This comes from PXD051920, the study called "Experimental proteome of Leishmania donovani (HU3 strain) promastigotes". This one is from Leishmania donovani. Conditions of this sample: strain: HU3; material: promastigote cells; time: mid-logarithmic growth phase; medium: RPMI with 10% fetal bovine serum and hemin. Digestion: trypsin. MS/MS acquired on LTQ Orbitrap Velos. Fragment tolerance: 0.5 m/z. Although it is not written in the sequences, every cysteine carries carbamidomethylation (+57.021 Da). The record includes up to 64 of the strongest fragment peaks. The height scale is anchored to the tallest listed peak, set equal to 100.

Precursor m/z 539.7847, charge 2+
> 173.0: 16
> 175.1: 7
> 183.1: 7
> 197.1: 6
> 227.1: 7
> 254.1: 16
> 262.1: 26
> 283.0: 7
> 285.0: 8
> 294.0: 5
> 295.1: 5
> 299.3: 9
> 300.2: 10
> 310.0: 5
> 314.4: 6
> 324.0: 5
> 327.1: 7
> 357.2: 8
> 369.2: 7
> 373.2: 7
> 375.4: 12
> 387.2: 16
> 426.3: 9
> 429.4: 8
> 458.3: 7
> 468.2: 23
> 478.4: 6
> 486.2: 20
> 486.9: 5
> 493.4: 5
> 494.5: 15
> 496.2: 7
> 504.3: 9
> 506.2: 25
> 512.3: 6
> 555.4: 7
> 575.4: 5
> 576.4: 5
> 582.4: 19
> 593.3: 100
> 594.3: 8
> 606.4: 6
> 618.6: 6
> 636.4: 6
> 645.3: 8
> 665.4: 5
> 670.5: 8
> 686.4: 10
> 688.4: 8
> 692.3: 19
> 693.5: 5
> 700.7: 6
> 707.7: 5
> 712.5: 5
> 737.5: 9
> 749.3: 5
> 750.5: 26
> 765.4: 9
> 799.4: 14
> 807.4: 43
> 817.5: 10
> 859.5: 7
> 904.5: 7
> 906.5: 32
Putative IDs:
1) ATVDVSMLSR (confidence 0.99)
Formula: C44H79N13O16S
Calculated mass: 1077.5488 Da
Precursor error: +5.6 ppm
Intensity explained: 58%
Bonds covered: 9 of 9
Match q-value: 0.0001
Neutral mass: 1077.555 Da
Order taken from the database: none
Interpreted peaks:
> 173.0: 16 "b(2)"
> 175.1: 7 "y(1)"
> 183.1: 7 "unknown"
> 197.1: 6 "unknown"
> 227.1: 7 "unknown"
> 254.1: 16 "b(3)-H2O"
> 262.1: 26 "y(2)"
> 283.0: 7 "unknown"
> 285.0: 8 "unknown"
> 294.0: 5 "unknown"
> 295.1: 5 "unknown"
> 299.3: 9 "unknown"
> 300.2: 10 "unknown"
> 310.0: 5 "unknown"
> 314.4: 6 "unknown"
> 324.0: 5 "unknown"
> 327.1: 7 "unknown"
> 357.2: 8 "y(3)-H2O"
> 369.2: 7 "b(4)-H2O"
> 373.2: 7 "unknown"
> 375.4: 12 "y(3)"
> 387.2: 16 "b(4)"
> 426.3: 9 "unknown"
> 429.4: 8 "unknown"
> 458.3: 7 "unknown"
> 468.2: 23 "b(5)-H2O"
> 478.4: 6 "unknown"
> 486.2: 20 "b(5)"
> 486.9: 5 "unknown"
> 493.4: 5 "unknown"
> 494.5: 15 "unknown"
> 496.2: 7 "unknown"
> 504.3: 9 "y(9)^2+"
> 506.2: 25 "y(4)"
> 512.3: 6 "unknown"
> 555.4: 7 "unknown"
> 575.4: 5 "unknown"
> 576.4: 5 "unknown"
> 582.4: 19 "unknown"
> 593.3: 100 "y(5)"
> 594.3: 8 "y(5) iso1"
> 606.4: 6 "unknown"
> 618.6: 6 "unknown"
> 636.4: 6 "unknown"
> 645.3: 8 "unknown"
> 665.4: 5 "unknown"
> 670.5: 8 "unknown"
> 686.4: 10 "b(7)-H2O"
> 688.4: 8 "unknown"
> 692.3: 19 "y(6)"
> 693.5: 5 "y(6) iso1"
> 700.7: 6 "unknown"
> 707.7: 5 "unknown"
> 712.5: 5 "unknown"
> 737.5: 9 "unknown"
> 749.3: 5 "unknown"
> 750.5: 26 "unknown"
> 765.4: 9 "unknown"
> 799.4: 14 "b(8)-H2O"
> 807.4: 43 "y(7)"
> 817.5: 10 "b(8)"
> 859.5: 7 "unknown"
> 904.5: 7 "b(9)"
> 906.5: 32 "y(8)"